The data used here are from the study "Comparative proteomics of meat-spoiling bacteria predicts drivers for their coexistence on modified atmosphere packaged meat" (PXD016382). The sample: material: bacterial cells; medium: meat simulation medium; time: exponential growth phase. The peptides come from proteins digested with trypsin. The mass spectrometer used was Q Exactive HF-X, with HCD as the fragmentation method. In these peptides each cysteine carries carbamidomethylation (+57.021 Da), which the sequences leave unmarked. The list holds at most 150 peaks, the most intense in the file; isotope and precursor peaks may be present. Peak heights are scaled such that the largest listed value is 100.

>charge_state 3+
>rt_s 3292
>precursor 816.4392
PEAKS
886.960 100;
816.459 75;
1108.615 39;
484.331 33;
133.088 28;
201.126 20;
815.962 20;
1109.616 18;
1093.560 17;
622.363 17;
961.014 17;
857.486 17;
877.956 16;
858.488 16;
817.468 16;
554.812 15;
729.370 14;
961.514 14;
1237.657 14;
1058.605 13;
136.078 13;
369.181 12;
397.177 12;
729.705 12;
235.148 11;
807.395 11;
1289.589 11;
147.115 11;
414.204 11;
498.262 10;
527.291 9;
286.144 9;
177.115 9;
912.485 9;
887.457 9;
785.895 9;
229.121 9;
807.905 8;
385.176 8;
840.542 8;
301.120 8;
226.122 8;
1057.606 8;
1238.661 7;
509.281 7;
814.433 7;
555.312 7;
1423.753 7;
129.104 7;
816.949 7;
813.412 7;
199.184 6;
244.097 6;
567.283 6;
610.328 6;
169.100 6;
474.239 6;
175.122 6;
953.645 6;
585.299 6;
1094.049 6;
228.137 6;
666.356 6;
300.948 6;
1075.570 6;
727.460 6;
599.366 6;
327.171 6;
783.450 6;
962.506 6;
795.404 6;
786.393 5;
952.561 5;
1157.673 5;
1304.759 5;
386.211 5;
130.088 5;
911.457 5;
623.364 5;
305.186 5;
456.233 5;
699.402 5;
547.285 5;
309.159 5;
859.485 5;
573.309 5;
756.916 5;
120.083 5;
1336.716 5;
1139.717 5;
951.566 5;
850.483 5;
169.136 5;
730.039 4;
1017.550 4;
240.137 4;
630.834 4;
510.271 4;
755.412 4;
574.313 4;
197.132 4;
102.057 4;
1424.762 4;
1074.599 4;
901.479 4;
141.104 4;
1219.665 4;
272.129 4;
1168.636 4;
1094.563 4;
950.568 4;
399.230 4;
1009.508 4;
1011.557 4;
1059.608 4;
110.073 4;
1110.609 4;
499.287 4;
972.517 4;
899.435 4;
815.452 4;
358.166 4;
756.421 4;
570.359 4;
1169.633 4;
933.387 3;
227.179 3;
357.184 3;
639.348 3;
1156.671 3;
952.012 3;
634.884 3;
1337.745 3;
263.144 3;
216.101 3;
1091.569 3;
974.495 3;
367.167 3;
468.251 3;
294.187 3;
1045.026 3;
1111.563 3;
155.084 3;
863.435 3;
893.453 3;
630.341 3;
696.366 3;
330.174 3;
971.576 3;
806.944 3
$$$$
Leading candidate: QDGLLPASELSVEPVEDAHTLVK (prob. 99%)
Chemical formula: C107H175N27O38
Share of listed intensity explained: 29%
Cleavages seen: 14 of 22
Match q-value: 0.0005
From protein: 30S ribosomal protein S1 (rpfA, A0A1D2LUN4)
Residues: 40-62
Taxon: Brochothrix thermosphacta
Neutral mass: 2446.296 Da
Order not shown by the fragments: Q1-D2, P6-E9, D17-T20, L21-V22
Peak identities:
147.115: y1+
783.450: y7+
912.485: y8+
1011.557: y9+
1108.615: y10+
554.812: y10++
1237.657: y11+
1336.716: y12+
1423.753: y13+
961.014: y18++
1017.550: y19++
244.097: b2+
301.120: b3+
414.204: b4+
527.291: b5+
911.457: b9+
1111.563: b11+
1045.026: b20++
129.104: y1-H2O+
130.088: y1-NH3+
1091.569: y10-NH3+
1219.665: y11-H2O+
610.328: y11-H2O++
952.012: y18-H2O++
397.177: b4-NH3+
509.281: b5-H2O+
510.271: b5-NH3+
893.453: b9-H2O+
1093.560: b11-H2O+
216.101: a2+
386.211: a4+
286.144: internal-DGL
385.176: internal-PASE
399.230: internal-DGLL
498.262: internal-PASEL
585.299: internal-PASELS
102.057: imm. E
110.073: imm. H
555.312: y10++ isotope
961.514: y18++ isotope
1094.563: b11-H2O+ isotope
1109.616: y10+ isotope
1110.609: y10+ 2nd isotope
1238.661: y11+ isotope
1424.762: y13+ isotope